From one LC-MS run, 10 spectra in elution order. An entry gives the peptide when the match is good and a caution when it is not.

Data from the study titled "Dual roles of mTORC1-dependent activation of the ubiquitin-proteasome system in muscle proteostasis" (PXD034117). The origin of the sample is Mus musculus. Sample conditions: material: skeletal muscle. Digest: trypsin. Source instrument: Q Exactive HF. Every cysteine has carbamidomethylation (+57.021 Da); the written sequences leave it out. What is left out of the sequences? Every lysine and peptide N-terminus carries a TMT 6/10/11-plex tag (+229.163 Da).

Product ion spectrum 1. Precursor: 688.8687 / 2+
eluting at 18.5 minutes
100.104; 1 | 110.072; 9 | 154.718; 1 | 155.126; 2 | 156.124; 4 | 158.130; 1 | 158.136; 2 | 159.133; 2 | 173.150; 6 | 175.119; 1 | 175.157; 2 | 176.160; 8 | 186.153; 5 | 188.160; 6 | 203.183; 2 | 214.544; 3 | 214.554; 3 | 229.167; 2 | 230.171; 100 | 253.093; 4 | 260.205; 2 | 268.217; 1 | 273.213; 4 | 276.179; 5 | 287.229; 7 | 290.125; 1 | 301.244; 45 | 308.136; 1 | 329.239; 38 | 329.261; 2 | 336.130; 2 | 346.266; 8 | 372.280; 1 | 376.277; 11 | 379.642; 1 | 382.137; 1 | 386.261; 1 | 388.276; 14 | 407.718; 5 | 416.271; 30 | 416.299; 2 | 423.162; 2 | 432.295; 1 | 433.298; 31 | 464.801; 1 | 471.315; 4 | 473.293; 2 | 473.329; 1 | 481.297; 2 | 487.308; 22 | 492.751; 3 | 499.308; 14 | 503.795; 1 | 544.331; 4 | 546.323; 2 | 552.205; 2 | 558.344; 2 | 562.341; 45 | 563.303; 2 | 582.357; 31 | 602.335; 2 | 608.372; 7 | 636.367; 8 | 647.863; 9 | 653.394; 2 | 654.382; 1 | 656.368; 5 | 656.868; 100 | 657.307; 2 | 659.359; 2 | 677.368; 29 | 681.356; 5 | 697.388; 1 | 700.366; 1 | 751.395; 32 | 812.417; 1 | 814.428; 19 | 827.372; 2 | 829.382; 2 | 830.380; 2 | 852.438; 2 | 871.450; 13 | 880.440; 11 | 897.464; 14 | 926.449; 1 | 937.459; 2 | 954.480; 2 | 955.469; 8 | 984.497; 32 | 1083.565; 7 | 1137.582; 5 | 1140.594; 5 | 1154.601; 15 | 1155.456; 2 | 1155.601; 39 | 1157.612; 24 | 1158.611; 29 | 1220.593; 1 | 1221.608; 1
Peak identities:
y1 376.277
y2 433.298
y3 562.341
y4 677.368
y5 814.428
y5(2+) 407.718
b1 329.239
b2 416.271
b3 563.303
b4 700.366
y3-H2O 544.331
y4-H2O 659.359
y6-CH4SO 897.464
y7-CH4SO 984.497
b3-CH4SO 499.308
b4-CH4SO 636.367
b5-CH4SO 751.395
b6-CH4SO 880.440
b7-CH4SO 937.459
a1 301.244
a2 388.276
prec-CH4SO(2+) 656.868
internal-HDE 382.137
immonium H 110.072
intact tag 230.171
Sequence: VSM[+15.9949]HDEGK [0.99]
Formula: C52[13C]8H99N13[15N]2O19S
Intensity explained: 62%
Protein match: Titin (Ttn, A2ASS6)
Protein positions: 13763-13770

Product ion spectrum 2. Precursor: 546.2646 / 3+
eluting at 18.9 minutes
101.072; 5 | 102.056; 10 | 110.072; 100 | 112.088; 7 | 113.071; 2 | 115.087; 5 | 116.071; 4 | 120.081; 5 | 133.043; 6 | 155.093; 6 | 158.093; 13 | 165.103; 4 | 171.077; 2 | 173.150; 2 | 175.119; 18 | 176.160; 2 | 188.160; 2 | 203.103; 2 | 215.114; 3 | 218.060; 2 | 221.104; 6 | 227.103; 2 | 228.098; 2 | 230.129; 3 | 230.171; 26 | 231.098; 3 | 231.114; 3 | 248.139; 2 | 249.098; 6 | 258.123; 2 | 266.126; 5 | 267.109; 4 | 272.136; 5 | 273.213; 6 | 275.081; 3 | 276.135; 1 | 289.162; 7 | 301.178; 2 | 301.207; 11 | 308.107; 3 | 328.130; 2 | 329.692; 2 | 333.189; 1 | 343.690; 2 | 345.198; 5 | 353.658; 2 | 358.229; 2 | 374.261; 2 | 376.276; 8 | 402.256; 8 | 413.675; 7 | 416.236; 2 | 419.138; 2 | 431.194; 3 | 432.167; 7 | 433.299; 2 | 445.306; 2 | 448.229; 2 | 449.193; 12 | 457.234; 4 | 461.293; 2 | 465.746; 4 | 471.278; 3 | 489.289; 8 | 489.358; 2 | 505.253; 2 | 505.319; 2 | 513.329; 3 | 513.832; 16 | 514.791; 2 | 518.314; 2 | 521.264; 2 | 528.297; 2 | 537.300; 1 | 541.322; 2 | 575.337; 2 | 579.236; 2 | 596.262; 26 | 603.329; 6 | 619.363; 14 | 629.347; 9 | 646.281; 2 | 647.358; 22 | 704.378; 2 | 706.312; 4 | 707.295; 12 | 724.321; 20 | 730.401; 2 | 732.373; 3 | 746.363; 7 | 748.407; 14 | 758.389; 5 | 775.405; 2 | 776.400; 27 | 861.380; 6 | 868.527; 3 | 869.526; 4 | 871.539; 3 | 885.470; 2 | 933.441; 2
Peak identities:
y1 175.119
y3 289.162
y4 449.193
y5 596.262
y6 724.321
y7 861.380
y7(2+) 431.194
b1 301.207
b2 402.256
b3 489.289
b5 647.358
b6 776.400
b7(2+) 457.234
b8(2+) 521.264
y1-NH3 158.093
y2-NH3 215.114
y3-NH3 272.136
y4-NH3 432.167
y5-NH3 579.236
y6-NH3 707.295
b3-H2O 471.278
b4-H2O 528.297
b5-H2O 629.347
b6-H2O 758.389
b7-H2O(2+) 448.229
a1 273.213
a2 374.261
a3 461.293
a5 619.363
a6 748.407
internal-TE-CO 203.103
internal-CG 218.060
internal-TE 231.098
internal-QF-CO 248.139
internal-EH-H2O 249.098
internal-HQ 266.126
internal-EH 267.109
internal-CGG 275.081
internal-QF 276.135
internal-FC 308.107
immonium Q 101.072
immonium E 102.056
immonium H 110.072
immonium R-NH3 112.088
immonium F 120.081
immonium C(cam) 133.043
intact tag 230.171
Sequence: ATSGTEHQFCGGR [0.99]
Formula: C64[13C]4H106N21[15N]O23S
Intensity explained: 74%
Protein match: Procollagen C-endopeptidase enhancer 1 (Pcolce, Q61398)
Protein positions: 149-161

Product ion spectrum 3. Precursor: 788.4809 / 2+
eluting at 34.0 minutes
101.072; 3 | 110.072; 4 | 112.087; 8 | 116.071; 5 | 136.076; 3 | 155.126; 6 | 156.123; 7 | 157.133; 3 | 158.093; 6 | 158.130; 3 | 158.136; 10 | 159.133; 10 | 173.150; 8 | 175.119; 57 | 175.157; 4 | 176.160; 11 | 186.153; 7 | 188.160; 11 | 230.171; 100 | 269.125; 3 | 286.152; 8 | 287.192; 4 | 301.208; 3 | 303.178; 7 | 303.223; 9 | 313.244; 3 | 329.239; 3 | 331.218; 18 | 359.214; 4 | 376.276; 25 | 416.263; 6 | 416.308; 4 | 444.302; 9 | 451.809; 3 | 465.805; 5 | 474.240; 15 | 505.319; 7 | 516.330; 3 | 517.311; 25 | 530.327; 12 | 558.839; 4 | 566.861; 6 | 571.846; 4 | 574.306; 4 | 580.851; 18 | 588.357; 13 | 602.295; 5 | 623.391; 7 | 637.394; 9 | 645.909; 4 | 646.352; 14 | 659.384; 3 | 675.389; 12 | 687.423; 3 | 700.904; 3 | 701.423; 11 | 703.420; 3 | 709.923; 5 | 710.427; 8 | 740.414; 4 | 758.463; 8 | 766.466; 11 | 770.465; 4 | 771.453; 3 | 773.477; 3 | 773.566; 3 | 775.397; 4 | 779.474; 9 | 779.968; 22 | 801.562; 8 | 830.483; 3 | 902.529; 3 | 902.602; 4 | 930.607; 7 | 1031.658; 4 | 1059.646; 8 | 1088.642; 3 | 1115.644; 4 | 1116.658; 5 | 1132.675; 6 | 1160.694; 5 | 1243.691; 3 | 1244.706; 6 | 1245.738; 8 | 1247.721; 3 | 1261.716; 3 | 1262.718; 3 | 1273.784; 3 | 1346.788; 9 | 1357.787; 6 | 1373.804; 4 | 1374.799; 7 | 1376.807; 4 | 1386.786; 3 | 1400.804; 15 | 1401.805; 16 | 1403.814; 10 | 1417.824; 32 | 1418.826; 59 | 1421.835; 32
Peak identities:
y1 175.119
y2 303.178
y3 416.263
y4 517.311
y5 646.352
y6 775.397
y8 1245.738
b1 331.218
b2 444.302
b3 801.562
b4 930.607
b4(2+) 465.805
b5 1059.646
b5(2+) 530.327
b6 1160.694
b6(2+) 580.851
b7 1273.784
b7(2+) 637.394
b8(2+) 701.423
y1-NH3 158.093
y2-NH3 286.152
b6-H2O(2+) 571.846
a1 303.223
a2 416.308
a3 773.566
a5 1031.658
prec-H2O(2+) 779.474
prec-NH3(2+) 779.968
immonium Q 101.072
immonium R-NH3 112.087
intact tag 230.171
Sequence: TLKEETLQR [0.99]
Formula: C63[13C]8H124N16[15N]2O21
Intensity explained: 44%
Protein match: Beta-taxilin (Txlnb, Q8VBT1)
Protein positions: 230-238

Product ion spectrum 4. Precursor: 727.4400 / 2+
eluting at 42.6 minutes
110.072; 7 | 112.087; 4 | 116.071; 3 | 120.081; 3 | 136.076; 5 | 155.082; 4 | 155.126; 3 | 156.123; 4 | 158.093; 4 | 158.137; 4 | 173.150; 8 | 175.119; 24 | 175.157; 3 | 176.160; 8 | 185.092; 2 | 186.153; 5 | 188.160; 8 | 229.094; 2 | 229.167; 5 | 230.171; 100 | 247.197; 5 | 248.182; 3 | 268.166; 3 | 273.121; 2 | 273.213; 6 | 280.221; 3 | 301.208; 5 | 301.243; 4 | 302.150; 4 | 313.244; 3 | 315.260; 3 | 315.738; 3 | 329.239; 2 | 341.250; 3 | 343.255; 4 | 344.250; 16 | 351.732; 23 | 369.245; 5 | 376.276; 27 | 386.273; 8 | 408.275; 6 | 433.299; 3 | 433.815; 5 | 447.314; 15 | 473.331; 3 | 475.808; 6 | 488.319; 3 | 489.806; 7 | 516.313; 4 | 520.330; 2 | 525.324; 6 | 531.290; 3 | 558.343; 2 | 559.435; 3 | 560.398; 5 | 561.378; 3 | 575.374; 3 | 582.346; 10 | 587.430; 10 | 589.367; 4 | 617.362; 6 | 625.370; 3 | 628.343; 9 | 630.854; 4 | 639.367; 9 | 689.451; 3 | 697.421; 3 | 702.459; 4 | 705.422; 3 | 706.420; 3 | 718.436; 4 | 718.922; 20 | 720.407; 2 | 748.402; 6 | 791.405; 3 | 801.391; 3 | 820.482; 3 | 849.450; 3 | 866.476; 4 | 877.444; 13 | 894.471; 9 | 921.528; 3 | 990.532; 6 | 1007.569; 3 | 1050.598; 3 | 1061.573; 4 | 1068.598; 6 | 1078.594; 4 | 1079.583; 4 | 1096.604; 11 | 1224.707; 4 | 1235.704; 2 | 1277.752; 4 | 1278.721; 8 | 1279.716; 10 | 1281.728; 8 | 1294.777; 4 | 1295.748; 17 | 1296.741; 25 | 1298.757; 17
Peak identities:
y1 376.276
y2 447.314
y3 560.398
y5 820.482
y6 921.528
y7 1068.598
b1 386.273
b5 894.471
b7 1078.594
b2-NH3 516.313
b3-NH3 617.362
b4-NH3 748.402
b5-NH3 877.444
b6-NH3 990.532
b7-NH3 1061.573
b7-NH3(2+) 531.290
a5 866.476
a7 1050.598
prec-H2O(2+) 718.436
prec-NH3(2+) 718.922
immonium R-NH3 112.087
immonium F 120.081
intact tag 230.171
Sequence: RFTMELAK [0.99]
Formula: C60[13C]8H114N14[15N]2O16S
Intensity explained: 37%
Protein match: Glutamate dehydrogenase 1, mitochondrial (Glud1, P26443)
Protein positions: 204-211

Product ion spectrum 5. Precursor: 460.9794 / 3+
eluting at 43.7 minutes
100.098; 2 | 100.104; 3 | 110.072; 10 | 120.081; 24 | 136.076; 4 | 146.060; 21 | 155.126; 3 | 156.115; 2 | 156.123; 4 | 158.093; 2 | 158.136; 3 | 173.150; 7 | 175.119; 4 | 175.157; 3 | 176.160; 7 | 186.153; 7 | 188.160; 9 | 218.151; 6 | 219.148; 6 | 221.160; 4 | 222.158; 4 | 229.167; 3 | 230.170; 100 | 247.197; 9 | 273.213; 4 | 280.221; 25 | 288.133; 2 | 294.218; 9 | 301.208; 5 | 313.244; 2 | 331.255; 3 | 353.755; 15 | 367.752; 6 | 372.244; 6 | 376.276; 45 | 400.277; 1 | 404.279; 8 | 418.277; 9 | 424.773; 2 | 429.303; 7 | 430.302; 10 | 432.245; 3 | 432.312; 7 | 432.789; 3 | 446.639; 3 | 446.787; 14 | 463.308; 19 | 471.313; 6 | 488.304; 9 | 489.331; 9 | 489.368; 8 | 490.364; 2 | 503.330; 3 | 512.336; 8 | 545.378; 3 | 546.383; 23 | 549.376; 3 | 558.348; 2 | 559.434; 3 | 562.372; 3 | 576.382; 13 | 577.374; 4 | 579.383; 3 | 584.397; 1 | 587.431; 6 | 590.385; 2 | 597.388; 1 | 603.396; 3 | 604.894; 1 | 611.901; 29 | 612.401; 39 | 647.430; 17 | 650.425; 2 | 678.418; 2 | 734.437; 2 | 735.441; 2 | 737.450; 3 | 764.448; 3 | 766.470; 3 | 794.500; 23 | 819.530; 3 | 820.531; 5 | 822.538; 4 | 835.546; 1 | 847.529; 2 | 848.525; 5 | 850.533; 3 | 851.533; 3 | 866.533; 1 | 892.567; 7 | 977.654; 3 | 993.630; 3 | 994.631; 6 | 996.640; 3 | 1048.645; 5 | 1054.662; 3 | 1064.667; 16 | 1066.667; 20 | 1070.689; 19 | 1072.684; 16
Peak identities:
y1 376.276
y3 546.383
y5(2+) 400.277
b5 835.546
b5(2+) 418.277
b6 892.567
b6(2+) 446.787
b7(2+) 503.330
intact tag 230.170
Sequence: PRVRPGIK [0.75] / none of these [0.25]

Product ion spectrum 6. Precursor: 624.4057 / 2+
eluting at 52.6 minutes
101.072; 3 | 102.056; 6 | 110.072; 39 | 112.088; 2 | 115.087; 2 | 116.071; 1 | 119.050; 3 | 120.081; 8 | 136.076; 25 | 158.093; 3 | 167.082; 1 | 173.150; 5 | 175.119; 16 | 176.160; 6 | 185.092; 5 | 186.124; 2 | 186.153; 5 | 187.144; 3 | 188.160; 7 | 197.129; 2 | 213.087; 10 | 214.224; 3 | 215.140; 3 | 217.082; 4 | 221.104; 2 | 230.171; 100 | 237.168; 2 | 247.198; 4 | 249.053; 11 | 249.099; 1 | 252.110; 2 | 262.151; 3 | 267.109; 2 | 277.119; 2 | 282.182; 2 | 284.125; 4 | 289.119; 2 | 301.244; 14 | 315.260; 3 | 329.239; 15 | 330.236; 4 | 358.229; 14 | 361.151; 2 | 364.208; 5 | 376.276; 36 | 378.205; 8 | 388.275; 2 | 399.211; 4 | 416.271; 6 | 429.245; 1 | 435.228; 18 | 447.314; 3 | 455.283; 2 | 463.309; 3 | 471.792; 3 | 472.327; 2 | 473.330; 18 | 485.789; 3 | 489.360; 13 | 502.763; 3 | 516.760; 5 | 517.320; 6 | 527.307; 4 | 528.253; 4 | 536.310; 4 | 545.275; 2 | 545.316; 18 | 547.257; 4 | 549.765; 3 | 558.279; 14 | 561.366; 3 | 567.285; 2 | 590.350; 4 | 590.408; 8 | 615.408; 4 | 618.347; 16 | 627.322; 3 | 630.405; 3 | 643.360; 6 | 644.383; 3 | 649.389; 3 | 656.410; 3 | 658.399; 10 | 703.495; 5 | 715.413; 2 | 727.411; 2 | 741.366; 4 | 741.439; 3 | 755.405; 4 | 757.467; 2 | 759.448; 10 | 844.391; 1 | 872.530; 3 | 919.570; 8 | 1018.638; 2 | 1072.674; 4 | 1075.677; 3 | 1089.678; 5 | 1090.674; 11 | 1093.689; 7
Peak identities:
y1 376.276
y2 489.360
y3 590.408
y4 703.495
y6 919.570
b1 329.239
b2 416.271
b3 545.316
b4 658.399
b5 759.448
b6 872.530
b3-H2O 527.307
b5-H2O 741.439
a1 301.244
a2 388.275
a3 517.320
a4 630.405
immonium E 102.056
intact tag 230.171
Sequence: VSELTLK [0.99]
Formula: C51[13C]8H104N10[15N]2O16
Intensity explained: 39%
Protein match: Uveal autoantigen with coiled-coil domains and ankyrin repeats (Uaca, Q8CGB3)
Protein positions: 707-713

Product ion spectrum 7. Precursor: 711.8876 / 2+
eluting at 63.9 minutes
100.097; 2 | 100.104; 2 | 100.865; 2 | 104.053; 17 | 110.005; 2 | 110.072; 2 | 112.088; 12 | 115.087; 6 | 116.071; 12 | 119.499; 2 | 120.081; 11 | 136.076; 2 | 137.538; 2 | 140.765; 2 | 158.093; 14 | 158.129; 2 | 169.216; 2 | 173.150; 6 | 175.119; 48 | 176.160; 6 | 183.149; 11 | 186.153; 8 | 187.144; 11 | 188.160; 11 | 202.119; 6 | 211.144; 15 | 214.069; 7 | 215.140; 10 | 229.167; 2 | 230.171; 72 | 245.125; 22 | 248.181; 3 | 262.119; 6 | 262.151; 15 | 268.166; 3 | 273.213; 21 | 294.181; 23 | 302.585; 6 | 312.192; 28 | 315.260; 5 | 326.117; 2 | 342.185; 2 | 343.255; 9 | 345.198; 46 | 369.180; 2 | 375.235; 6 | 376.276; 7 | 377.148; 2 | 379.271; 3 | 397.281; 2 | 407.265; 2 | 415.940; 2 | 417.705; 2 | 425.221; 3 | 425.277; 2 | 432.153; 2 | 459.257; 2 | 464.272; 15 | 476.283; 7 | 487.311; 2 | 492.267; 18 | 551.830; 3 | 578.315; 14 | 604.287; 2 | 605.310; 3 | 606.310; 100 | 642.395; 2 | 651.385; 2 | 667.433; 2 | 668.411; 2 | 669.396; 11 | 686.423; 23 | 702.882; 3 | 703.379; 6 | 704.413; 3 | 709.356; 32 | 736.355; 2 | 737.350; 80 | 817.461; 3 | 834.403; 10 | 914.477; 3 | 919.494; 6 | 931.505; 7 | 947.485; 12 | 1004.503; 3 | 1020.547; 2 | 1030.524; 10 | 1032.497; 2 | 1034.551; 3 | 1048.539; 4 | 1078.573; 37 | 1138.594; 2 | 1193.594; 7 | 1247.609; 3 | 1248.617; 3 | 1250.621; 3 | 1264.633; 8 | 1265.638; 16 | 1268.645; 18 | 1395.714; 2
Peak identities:
y1 175.119
y2 262.151
y3 375.235
y4 476.283
y6 686.423
y7 817.461
y8 931.505
y9 1078.573
b1 345.198
b2 492.267
b3 606.310
b4 737.350
b5 834.403
b6 947.485
b7 1048.539
y1-NH3 158.093
y2-NH3 245.125
y4-NH3 459.257
y6-H2O 668.411
y6-NH3 669.396
y8-NH3 914.477
b7-H2O 1030.524
a2 464.272
a3 578.315
a4 709.356
a6 919.494
prec-H2O(2+) 702.882
prec-NH3(2+) 703.379
internal-PL-CO 183.149
internal-LT-CO 187.144
internal-PL 211.144
internal-LT 215.140
internal-FN 262.119
internal-PLT-H2O 294.181
internal-PLT 312.192
internal-MPL 342.185
internal-PLTI 425.277
immonium M 104.053
immonium R-NH3 112.088
immonium F 120.081
intact tag 230.171
Sequence: DFNMPLTISR [0.99]
Formula: C60[13C]4H104N15[15N]O18S
Intensity explained: 76%
Protein match: LIM domain-binding protein 3 (Ldb3, Q9JKS4)
Protein positions: 22-31

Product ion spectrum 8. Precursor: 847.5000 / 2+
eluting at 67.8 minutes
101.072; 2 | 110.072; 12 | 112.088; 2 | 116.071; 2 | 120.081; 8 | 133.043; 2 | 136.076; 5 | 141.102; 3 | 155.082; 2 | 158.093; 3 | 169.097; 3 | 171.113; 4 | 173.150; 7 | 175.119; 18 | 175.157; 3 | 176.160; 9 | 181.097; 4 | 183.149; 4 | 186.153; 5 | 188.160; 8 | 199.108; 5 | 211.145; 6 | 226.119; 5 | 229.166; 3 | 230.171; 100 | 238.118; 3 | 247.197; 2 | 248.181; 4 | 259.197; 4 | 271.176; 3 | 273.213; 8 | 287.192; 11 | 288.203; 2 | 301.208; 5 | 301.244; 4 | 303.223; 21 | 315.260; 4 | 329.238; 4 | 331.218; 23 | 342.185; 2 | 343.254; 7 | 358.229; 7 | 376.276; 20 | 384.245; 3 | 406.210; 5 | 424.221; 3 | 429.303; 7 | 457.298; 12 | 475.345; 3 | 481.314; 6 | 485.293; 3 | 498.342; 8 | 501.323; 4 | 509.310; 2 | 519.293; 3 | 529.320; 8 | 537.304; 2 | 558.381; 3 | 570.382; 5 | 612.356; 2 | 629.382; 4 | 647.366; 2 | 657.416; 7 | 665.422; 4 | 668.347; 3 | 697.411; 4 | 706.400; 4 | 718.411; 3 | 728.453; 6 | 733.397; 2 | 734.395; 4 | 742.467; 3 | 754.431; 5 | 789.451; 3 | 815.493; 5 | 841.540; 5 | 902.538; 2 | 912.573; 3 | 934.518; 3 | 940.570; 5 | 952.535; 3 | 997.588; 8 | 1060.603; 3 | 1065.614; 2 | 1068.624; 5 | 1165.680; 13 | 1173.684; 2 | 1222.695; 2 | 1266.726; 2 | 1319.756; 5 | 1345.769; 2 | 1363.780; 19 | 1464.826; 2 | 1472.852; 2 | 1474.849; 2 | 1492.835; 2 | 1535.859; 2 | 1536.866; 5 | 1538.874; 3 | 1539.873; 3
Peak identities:
y1 175.119
y2 288.203
y4 498.342
y5 629.382
y6 742.467
y8 940.570
y9 997.588
y10 1068.624
y11 1165.680
y12 1266.726
y13 1363.780
b1 331.218
b3 529.320
b5 697.411
b6 754.431
b8 952.535
b9 1065.614
y1-NH3 158.093
y2-NH3 271.176
y4-NH3 481.314
y5-NH3 612.356
y13-H2O 1345.769
b8-H2O 934.518
a1 303.223
a3 501.323
internal-PAG 226.119
internal-IMP 342.185
internal-PTPAG 424.221
internal-PAGPTI 537.304
immonium R-NH3 112.088
intact tag 230.171
Sequence: TPTPAGPTIMPLIR [0.99]
Formula: C74[13C]4H133N18[15N]O20S
Intensity explained: 48%
Protein match: KH domain-containing RNA-binding protein QKI (Qki, Q9QYS9)
Protein positions: 243-256

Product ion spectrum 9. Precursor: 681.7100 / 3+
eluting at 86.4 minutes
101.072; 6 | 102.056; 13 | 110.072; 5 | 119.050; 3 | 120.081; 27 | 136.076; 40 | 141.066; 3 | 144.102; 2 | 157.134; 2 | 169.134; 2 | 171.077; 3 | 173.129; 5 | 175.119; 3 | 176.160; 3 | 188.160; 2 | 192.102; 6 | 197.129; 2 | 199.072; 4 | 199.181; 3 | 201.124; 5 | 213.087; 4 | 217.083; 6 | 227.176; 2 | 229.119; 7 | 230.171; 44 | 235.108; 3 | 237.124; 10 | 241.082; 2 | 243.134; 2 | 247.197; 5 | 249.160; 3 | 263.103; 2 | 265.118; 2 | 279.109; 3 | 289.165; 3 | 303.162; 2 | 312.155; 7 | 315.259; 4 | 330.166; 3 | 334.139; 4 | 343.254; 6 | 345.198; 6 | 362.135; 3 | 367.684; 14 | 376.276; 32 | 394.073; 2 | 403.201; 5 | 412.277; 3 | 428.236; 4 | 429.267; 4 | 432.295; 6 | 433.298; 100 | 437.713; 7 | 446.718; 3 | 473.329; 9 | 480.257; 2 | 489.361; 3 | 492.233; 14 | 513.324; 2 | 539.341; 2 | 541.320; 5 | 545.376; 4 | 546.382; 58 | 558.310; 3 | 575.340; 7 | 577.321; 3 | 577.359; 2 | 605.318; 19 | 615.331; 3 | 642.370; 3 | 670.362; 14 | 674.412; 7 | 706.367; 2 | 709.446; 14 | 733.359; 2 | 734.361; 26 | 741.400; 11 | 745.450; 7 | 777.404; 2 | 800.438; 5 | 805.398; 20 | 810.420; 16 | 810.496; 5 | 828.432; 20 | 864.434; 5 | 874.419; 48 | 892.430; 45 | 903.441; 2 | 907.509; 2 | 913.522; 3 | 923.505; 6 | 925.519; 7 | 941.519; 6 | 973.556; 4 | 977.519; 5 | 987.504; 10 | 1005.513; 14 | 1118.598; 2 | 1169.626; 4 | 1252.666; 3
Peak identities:
y1 376.276
y2 433.298
y3 546.382
y4 709.446
y5 810.496
y6 925.519
b1 345.198
b2 492.233
b3 605.318
b4 734.361
b5 805.398
b6 892.430
b7 1005.513
b8 1118.598
y6-H2O 907.509
b2-CH4SO 428.236
b3-CH4SO 541.320
b4-CH4SO 670.362
b5-CH4SO 741.400
b6-CH4SO 828.432
b6-H2O 874.419
b7-CH4SO 941.519
b7-H2O 987.504
b9-CH4SO 1169.626
a3 577.321
a4 706.367
a5 777.404
a6 864.434
a7 977.519
internal-SI-CO 173.129
internal-DT-H2O 199.072
internal-IL-CO 199.181
internal-SI 201.124
internal-DT 217.083
internal-IL 227.176
internal-LD 229.119
internal-TY-CO 237.124
internal-LE 243.134
internal-TY 265.118
internal-LDT-H2O 312.155
internal-LDT 330.166
immonium E 102.056
immonium Y 136.076
intact tag 230.171
Sequence: DM[+15.9949]LEASILDTYLGK [0.99]
Formula: C85[13C]8H153N17[15N]2O29S
Intensity explained: 72%

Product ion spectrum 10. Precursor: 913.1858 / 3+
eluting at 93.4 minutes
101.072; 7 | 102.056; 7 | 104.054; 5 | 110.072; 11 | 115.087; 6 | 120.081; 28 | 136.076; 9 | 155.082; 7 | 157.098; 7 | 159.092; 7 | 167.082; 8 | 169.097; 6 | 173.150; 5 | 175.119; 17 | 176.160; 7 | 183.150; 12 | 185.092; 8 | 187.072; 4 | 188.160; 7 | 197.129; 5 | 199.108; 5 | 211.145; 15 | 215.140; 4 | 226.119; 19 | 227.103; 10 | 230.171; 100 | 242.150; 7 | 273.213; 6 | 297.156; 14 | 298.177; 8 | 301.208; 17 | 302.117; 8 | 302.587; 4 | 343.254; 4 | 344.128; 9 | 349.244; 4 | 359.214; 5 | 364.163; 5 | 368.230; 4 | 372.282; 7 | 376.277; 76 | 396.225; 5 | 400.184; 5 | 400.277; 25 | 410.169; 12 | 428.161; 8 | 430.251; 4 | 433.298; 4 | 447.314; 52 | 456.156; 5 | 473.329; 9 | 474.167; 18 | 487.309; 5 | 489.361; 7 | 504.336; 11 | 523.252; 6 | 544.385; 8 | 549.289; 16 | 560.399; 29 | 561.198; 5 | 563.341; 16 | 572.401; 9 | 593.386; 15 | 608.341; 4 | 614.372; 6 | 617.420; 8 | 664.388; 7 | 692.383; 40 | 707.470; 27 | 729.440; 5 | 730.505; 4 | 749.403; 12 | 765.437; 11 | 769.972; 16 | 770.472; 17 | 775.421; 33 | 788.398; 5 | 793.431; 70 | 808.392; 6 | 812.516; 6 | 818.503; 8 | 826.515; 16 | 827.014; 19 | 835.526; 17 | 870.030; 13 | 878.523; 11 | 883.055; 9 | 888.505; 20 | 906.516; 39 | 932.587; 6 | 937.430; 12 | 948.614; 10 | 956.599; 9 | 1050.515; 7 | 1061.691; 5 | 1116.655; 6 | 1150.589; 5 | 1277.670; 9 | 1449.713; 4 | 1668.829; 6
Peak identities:
y1 376.277
y2 447.314
y3 560.399
y4 707.470
y5 835.526
y6 948.614
y7 1061.691
b1 301.208
b2 400.277
b3 563.341
b4 692.383
b5 793.431
b6 906.516
b8 1116.655
y5-NH3 818.503
b5-H2O 775.421
b6-H2O 888.505
a1 273.213
a2 372.282
a4 664.388
a5 765.437
a6 878.523
internal-PG 155.082
internal-SP-CO 157.098
internal-SP-H2O 167.082
internal-IP-CO 183.150
internal-SP 185.092
internal-TI-H2O 197.129
internal-IP 211.145
internal-TI 215.140
internal-LQ 242.150
internal-PLS 298.177
internal-PGM[+15.9949] 302.117
internal-PGM[+15.9949]GD 474.167
immonium Q 101.072
immonium E 102.056
immonium M 104.054
immonium F 120.081
immonium Y 136.076
intact tag 230.171
Sequence: AVYETIPLSPGM[+15.9949]GDLLQFIAK [0.99]
Formula: C121[13C]8H207N25[15N]2O35S
Intensity explained: 62%
Protein match: Phosphoethanolamine/phosphocholine phosphatase (Phospho1, Q8R2H9)
Protein positions: 91-111
Apparently also in the isolation window: FGDMQEIIQNFVR (2+, m/z 913.48): y1 175.119, b3 549.289, b5 808.392, b6 937.430, b7 1050.515, y10 1277.670, y12 1449.713